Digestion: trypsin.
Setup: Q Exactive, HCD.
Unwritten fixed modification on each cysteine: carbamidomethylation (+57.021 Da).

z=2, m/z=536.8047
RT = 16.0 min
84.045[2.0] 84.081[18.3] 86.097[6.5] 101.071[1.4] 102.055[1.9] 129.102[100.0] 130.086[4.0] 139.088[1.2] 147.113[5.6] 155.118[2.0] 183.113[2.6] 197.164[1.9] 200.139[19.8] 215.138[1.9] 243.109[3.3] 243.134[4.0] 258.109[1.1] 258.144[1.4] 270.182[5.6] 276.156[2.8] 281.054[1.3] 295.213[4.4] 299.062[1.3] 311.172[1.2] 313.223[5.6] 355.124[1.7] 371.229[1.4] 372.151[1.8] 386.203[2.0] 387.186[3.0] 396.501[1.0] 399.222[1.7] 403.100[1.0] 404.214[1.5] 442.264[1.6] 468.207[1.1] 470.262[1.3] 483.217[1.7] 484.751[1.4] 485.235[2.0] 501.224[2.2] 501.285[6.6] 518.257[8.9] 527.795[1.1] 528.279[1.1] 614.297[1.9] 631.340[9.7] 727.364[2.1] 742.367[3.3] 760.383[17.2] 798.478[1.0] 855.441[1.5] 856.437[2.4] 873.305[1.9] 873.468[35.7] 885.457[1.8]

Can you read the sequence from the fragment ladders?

The precursor sits at m/z 536.8047 with charge 2+, so the neutral mass is 1071.595 Da.

Here is the y series, read from the C-terminus and starting from water plus a proton (19.018):
y1 147.113: +128.095 = K
y2 276.156: +129.043 = E
y3 404.214: +128.058 = Q
y4 518.257: +114.043 = N
y5 631.340: +113.083 = L/I
y6 760.383: +129.043 = E
y7 873.468: +113.085 = L/I
Final y -> MH+: 199.13 = a gap, perhaps A + K

b series, read from the N-terminus, starting from a proton (1.007):
b2 200.139: +199.132 = a gap, perhaps A + K
b3 313.223: +113.084 = L/I
b4 442.264: +129.041 = E

These singly charged ions give only part of the sequence: <gap 199.132>LELNQEK. L = Leu or Ile.

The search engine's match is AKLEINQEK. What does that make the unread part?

199.132 Da is AK, whose residues add up to 199.132.
Calculated mass 1071.592 Da; observed 1071.595 Da.

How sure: almost certain
Ion assignments:
  129.102 y1-18
  873.468 y7
  200.139 b2
  84.081 imm. K-17
  760.383 y6
  631.340 y5
  518.257 y4
  501.285 y8^2
  86.097 imm. L/I
  313.223 b3
  147.113 y1
  295.213 b3-18
  130.086 y1-17
  243.134 internal LE
  243.109 internal NQ
  742.367 y6-18
  387.186 y3-17
  276.156 y2
  183.113 b2-17
  856.437 y7-17
  485.235 internal EINQ
  386.203 y3-18
  84.045 imm. E-18
  215.138 internal LE-28
  102.055 imm. E
  372.151 internal NQE
  442.264 b4
  404.214 y3
  258.144 y2-18
  101.071 imm. Q
  371.229 internal KLE
  470.262 internal LEIN
  258.109 internal QE
  527.795 parent-18^2